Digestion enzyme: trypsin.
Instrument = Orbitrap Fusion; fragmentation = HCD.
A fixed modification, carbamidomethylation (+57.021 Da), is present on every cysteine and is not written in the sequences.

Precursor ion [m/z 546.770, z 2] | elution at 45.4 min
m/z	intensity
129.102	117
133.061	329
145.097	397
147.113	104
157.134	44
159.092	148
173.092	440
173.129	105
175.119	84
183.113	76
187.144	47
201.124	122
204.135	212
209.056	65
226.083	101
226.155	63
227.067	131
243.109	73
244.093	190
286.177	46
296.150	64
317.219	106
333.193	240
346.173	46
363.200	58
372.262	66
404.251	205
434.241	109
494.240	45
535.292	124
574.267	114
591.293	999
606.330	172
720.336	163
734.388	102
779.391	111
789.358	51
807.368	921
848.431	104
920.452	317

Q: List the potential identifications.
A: TAISEPMSTR (confidence 0.99)

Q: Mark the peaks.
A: 591.29 = y5; 807.37 = y7; 173.09 = b2; 145.10 = a2; 920.45 = y8; 720.34 = y6; 201.12 = int(IS); 574.27 = y5-NH3; 173.13 = int(IS-CO); 175.12 = y1; 183.11 = int(IS-H2O); 296.15 = y5(2+); 363.20 = y3; 789.36 = y7-H2O; 286.18 = b3; 346.17 = y3-NH3; 494.24 = y4
Likely interfering peptide: DQNGAAMSLGK, 2+, precursor 546.26. Ions: 147.11 = y1; 204.14 = y2; 244.09 = b2; 317.22 = y3; 404.25 = y4; 535.29 = y5; 606.33 = y6; 734.39 = y8; 848.43 = y9